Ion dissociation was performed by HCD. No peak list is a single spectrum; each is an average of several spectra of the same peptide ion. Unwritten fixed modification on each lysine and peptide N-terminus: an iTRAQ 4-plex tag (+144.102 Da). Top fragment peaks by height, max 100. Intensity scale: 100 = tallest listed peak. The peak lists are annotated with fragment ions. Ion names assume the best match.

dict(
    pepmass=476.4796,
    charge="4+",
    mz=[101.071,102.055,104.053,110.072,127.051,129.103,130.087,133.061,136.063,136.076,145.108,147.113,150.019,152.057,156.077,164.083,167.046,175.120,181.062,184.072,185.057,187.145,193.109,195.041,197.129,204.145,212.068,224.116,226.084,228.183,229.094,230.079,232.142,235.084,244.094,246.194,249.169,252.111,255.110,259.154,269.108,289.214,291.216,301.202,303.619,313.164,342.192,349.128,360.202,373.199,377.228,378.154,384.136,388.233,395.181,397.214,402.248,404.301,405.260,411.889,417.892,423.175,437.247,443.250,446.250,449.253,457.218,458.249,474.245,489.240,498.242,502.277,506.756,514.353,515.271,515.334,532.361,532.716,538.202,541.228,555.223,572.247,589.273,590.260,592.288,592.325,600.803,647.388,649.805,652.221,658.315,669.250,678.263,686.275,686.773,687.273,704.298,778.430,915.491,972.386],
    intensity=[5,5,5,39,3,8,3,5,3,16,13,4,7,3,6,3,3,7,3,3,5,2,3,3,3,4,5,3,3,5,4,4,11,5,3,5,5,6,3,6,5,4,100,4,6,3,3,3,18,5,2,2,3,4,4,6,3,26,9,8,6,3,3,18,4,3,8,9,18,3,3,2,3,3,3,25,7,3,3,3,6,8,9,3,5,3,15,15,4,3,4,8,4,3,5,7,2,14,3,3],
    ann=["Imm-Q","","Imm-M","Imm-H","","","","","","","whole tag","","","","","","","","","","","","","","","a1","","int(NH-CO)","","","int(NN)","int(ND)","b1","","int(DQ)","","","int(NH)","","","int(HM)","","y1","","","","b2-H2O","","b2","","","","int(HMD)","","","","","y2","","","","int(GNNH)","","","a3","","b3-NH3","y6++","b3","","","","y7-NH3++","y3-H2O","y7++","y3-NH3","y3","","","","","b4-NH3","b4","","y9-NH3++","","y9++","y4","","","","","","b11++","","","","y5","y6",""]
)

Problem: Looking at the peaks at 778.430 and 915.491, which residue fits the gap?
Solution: They sit 137.061 apart, and that matches histidine (H) (residue mass 137.059).

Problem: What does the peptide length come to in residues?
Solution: 14 residues.

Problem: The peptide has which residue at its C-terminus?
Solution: The residue is lysine (K).

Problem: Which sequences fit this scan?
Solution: SQNDNGNNHMDQIK - firm, 99%

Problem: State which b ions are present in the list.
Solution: b1, b2, b3, b4 and b11.